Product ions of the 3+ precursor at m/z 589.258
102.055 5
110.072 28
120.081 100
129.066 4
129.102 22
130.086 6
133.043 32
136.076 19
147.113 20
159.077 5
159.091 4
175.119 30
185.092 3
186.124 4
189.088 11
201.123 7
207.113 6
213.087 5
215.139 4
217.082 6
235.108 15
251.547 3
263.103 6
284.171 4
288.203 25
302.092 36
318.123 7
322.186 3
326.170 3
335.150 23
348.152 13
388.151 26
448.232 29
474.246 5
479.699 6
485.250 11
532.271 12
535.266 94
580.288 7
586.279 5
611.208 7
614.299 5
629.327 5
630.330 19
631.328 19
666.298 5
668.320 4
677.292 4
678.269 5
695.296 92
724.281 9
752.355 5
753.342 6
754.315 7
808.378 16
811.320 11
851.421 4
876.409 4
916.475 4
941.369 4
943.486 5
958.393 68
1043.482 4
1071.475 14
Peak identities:
102.055	imm(E)
110.072	imm(H)
120.081	imm(F)
133.043	imm(C(cam))
175.119	y1
201.123	internal-SI
207.113	a2
235.108	b2
318.123	y2-NH3
335.150	y2
348.152	y5 2+
448.232	y3
479.699	b8 2+
485.250	b4
535.266	y4
614.299	b5
677.292	y5-H2O
678.269	y5-NH3
695.296	y5
808.378	y6
941.369	b8-NH3
958.393	b8
1043.482	a9
1071.475	b9
Candidate: FSIHENDDLC(cam)SIC(cam)R
Assignment confidence: confident
Other contenders: none in contention
PTMs: carbamidomethylation on C10 and carbamidomethylation on C13 | Chemical formula: C72H112N22O26S2 | Monoisotopic mass: 1764.7560 Da | Share of listed intensity explained: 63% | Bond coverage: 9 of 13 | Observed mass: 1764.752 Da | Residues whose order the peaks leave open: F1-S2, I3-H4, N6-D8

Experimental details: The sample under study is from Arabidopsis thaliana. Experimental condition: strain: Columbia-0; genotype: wild type. The proteins had been digested by trypsin. Acquisition: HCD on Q Exactive HF.